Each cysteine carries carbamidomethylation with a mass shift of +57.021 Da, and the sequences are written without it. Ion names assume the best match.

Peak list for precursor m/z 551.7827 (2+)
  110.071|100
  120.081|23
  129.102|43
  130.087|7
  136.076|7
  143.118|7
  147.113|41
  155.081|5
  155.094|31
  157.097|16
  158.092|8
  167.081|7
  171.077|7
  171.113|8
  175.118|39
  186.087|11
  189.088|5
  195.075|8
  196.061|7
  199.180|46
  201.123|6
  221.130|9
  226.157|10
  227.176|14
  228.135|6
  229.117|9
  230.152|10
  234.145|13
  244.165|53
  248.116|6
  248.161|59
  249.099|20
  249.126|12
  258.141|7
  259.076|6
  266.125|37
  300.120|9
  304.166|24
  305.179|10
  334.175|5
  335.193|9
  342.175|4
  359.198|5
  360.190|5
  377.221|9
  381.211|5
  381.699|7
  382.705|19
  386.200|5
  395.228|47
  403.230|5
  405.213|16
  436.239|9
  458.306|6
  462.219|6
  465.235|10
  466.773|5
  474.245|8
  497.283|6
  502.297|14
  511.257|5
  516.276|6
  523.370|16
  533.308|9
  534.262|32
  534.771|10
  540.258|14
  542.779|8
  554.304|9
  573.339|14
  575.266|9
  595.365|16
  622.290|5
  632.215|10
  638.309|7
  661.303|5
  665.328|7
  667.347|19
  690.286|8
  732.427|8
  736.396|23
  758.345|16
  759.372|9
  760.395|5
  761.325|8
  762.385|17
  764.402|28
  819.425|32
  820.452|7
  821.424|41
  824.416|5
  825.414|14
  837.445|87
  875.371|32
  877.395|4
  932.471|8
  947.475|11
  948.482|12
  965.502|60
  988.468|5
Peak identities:
* 110.071 = Imm-H
* 837.445 = y7
* 965.502 = y8
* 175.118 = y1
* 266.125 = b2
* 736.396 = y6
* 249.099 = b2-NH3
* 573.339 = y5
* 502.297 = y4
* 948.482 = y8-NH3
* 542.779 = p-H2O^2
* 474.245 = y8-H2O^2
* 158.092 = y1-NH3
* 136.076 = Imm-Y
* 248.116 = b2-H2O
* 386.200 = y3-NH3
* 403.230 = y3
* 334.175 = internal YAV
* 360.190 = y6-NH3^2
Call: HQTYAVVER (secure)
Formula: C48H75N15O15; Theoretical neutral mass: 1101.5567 Da; Error: -5.3 ppm; Share of listed intensity explained: 29%; Bonds covered: 7 of 8; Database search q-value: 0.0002; Species: Bos taurus

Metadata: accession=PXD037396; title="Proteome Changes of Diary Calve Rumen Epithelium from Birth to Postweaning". The biological material was derived from Bos taurus. The digest was prepared with trypsin. The spectra come from Q Exactive HF, and fragmentation was by HCD.